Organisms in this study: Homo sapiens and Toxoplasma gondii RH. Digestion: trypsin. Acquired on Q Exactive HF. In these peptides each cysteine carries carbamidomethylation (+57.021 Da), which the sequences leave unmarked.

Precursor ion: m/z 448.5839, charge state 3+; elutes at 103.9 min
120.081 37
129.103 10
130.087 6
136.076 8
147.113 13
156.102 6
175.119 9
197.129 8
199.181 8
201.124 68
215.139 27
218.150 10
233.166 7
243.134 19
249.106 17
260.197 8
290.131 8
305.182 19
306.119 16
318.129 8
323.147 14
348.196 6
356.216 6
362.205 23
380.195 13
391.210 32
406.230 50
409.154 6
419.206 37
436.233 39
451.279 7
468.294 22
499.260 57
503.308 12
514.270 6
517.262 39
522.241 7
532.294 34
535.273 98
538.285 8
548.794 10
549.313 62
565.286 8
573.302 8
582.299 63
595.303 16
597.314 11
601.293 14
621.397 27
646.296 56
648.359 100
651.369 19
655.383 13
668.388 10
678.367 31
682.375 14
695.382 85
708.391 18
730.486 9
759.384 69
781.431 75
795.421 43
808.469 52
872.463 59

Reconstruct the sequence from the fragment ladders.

The precursor's neutral mass is 1342.730 Da, given m/z 448.5839 and charge 3+.

The y series goes from the C-terminus, and its starting value is water plus a proton (19.018):
y1 147.113: +128.095 = K
y2 218.150: +71.037 = A
y3 305.182: +87.032 = S
y4 406.230: +101.048 = T
y5 535.273: +129.043 = E
y6 648.359: +113.086 = L/I
y7 795.421: +147.062 = F
From the last y ion to the whole peptide (MH+): 548.32 = an unresolved gap

The b series is read from the N-terminus and starts from a proton (1.007):
b? 323.147: +322.140 = an unresolved gap
b? 436.233: +113.086 = L/I
b? 549.313: +113.080 = L/I

Result: [322.140 Da]LLFLETSAK, incomplete where a mass is shown. L = Leu or Ile.

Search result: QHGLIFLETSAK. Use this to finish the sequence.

322.140 Da is QHG, whose residues add up to 322.139.
Whole peptide: calculated 1342.725 Da, measured 1342.730.

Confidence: 99%
What each peak is: y6 at 648.359, y5 at 535.273, y2-17 at 201.124, b5 at 549.313, y4 at 406.230, y7 at 795.421, b4 at 436.233, y5-18 at 517.262, F immonium at 120.081, b4-17 at 419.206, b5-17 at 532.294, b6-18 at 678.367, internal-LE-28 at 215.139, y3 at 305.182, internal-LE at 243.134, b3-17 at 306.119, b3 at 323.147, y1 at 147.113, y1-18 at 129.103, y2 at 218.150, internal-ETS at 318.129, y1-17 at 130.087
Likely also present: DIELLLM(ox)HNTK, 3+, precursor 448.24. Ions: y3 at 362.205, y4 at 499.260, y5 at 646.296, y6 at 759.384, y7 at 872.463